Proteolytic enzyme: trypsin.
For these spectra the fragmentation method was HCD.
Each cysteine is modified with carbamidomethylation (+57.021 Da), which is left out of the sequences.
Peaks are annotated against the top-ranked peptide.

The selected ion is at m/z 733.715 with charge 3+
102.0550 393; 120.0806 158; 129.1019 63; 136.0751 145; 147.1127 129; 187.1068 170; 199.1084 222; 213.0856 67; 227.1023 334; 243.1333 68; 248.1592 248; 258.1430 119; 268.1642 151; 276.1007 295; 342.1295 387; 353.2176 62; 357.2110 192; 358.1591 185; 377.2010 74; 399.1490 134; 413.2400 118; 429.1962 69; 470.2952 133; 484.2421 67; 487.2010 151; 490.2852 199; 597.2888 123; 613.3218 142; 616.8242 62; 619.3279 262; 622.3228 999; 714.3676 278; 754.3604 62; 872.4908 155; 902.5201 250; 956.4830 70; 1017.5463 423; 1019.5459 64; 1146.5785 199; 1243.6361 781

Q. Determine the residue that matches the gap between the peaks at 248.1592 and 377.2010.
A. The distance between the peaks is 129.0418, which fits the residue mass of glutamate (E), 129.0426.

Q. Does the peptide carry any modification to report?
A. Yes. Present: deamidation on N12.

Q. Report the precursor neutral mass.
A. Neutral mass: 2198.123 Da; formula: (m/z − 1.00728) × 3.

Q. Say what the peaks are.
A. 147.1127 y1+ +K | 248.1592 y2+ +T | 377.2010 y3+ +E | 490.2852 y4+ +L | 619.3279 y5+ +E | 902.5201 y8+ +GIL | 1017.5463 y9+ +N[+0.9840] | 1146.5785 y10+ +E | 1243.6361 y11+ +P | 622.3228 y11++ | 187.1068 b2+ +VS | 357.2110 b4+ +VA | 470.2952 b5+ +I | 714.3676 b7+ +ED | 956.4830 b9+ +LE | 129.1019 y1-H2O+ | 613.3218 y11-H2O++ | 268.1642 b3-H2O+ | 199.1084 int(EP-CO) | 227.1023 int(EP) | 243.1333 int(IE) | 258.1430 int(SVA) | 342.1295 int(PEN[+0.9840]) | 358.1591 int(IED) | 399.1490 int(PEN[+0.9840]G) | 413.2400 int(VAIE) | 429.1962 int(AIED) | 487.2010 int(EDLE) | 102.0550 immonium E

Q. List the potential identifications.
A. VSVAIEDLEPEN[+0.9840]GILELETK - near certain